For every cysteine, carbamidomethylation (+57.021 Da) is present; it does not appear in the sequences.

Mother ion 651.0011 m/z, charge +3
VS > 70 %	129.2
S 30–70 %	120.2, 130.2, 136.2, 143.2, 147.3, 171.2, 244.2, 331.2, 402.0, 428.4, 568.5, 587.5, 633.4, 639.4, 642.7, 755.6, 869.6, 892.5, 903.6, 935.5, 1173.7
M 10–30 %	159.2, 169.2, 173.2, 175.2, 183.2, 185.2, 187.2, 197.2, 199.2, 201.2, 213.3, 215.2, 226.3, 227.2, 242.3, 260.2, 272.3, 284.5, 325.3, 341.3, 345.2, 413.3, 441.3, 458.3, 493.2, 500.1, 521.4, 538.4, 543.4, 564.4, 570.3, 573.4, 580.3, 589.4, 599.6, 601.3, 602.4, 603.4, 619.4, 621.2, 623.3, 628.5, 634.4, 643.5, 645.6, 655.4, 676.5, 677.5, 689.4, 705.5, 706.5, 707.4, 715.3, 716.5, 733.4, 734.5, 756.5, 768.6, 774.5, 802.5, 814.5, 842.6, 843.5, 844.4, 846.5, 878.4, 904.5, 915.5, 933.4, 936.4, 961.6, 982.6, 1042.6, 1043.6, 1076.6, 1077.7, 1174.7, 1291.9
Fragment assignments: 175.2 y1, 272.3 y2, 428.4 y4, 543.4 y5, 706.5 y6, 878.4 y8, 935.5 y9, 570.3 b6, 733.4 b7, 846.5 b8, 903.6 b9, 623.3 b13²⁺, 136.2 imm Y, 904.5 b9 M+1, 936.4 y9 M+1
Putative IDs:
1. KVAGVDYIGLGGDYDGVPR: 0.99
PTMs: none
Theoretical neutral mass: 1949.9847 Da
Error: -1.6 ppm
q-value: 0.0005
From protein: Dipeptidase (A0A913X2F6)
Protein's organism: Exaiptasia diaphana
Observed mass: 1949.981 Da
Residues the ladder does not order: K1-D6, G12-D13, G16-V17

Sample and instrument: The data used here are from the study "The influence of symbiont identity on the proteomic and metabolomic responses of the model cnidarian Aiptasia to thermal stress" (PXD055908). Biological source: Exaiptasia diaphana. Experimental condition: material: host tissue fraction (symbionts removed). Peptides were generated by digestion with trypsin. Run on Orbitrap Fusion Lumos, fragmented with HCD. MS2 resolution: low (0.5 m/z tolerance).